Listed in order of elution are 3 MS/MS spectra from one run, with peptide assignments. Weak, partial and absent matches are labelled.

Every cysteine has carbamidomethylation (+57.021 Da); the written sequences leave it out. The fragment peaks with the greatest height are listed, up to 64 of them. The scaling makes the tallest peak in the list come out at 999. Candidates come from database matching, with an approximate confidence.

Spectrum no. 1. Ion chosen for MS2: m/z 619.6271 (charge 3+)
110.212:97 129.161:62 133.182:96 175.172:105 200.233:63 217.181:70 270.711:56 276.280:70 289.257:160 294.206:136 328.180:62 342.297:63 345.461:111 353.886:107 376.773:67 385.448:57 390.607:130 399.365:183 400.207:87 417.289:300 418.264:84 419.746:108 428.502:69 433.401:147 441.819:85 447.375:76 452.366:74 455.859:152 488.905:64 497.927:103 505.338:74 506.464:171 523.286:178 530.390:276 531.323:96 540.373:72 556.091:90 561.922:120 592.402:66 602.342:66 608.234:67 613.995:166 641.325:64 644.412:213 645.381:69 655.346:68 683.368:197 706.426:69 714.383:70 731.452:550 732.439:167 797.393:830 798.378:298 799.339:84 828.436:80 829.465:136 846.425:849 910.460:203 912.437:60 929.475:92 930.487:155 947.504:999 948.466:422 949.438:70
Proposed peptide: GVHGTACNLTDSNLQNR - 60%
Peak identities: nothing assigned

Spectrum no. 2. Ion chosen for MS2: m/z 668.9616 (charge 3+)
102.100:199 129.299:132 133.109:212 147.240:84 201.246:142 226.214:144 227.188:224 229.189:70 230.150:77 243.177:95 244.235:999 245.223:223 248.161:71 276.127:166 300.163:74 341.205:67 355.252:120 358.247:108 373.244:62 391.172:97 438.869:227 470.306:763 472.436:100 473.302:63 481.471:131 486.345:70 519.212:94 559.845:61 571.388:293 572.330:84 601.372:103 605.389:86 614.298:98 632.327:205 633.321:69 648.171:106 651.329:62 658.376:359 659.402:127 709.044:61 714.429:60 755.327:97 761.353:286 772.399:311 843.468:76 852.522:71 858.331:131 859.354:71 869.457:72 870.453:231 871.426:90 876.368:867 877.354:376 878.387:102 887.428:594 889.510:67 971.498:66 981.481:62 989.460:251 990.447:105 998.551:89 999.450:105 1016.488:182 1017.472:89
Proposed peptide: DCDKLEDLEDNSTPEPK - 60%
Peak identities: 887.428: y8, 858.331: b7-H2O

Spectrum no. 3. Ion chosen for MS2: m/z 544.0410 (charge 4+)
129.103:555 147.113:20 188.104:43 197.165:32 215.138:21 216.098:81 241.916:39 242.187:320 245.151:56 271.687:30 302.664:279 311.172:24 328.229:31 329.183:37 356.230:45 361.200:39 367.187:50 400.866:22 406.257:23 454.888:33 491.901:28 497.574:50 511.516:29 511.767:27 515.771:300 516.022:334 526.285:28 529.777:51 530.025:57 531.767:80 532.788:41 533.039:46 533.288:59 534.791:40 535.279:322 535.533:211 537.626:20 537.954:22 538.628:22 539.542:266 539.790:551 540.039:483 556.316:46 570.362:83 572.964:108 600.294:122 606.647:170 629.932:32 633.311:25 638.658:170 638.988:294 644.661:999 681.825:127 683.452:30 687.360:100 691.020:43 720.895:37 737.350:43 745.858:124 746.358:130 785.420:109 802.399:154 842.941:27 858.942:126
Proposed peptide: LKNTLIQYHSIEEDKWR - 99%
Theoretical neutral mass: 2172.1328 Da
Peak identities: 361.200: y2, 245.151: y3^2, 302.664: y4^2, 367.187: y5^2, 531.767: y8^2, 600.294: y9^2, 681.825: y10^2, 454.888: y10^3, 745.858: y11^2, 497.574: y11^3, 802.399: y12^2, 858.942: y13^2, 572.964: y13^3, 606.647: y14^3, 644.661: y15^3, 687.360: y16^3, 515.771: y16^4, 242.187: b2, 356.230: b3, 570.362: b5, 683.452: b6, 406.257: b7^2, 556.316: b9^2, 720.895: b12^2, 785.420: b13^2, 842.941: b14^2, 737.350: y11-NH3^2, 539.542: p-H2O^4, 539.790: p-NH3^4, 188.104: int NT-CO, 215.138: int TL, 216.098: int NT, 311.172: int NTL-H2O, 329.183: int NTL, 516.022: y16^4+i, 540.039: p-NH3^4+i, 746.358: y11^2+i

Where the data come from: Fragmentation was done with HCD. No biological sample was used; the peptides were synthesised.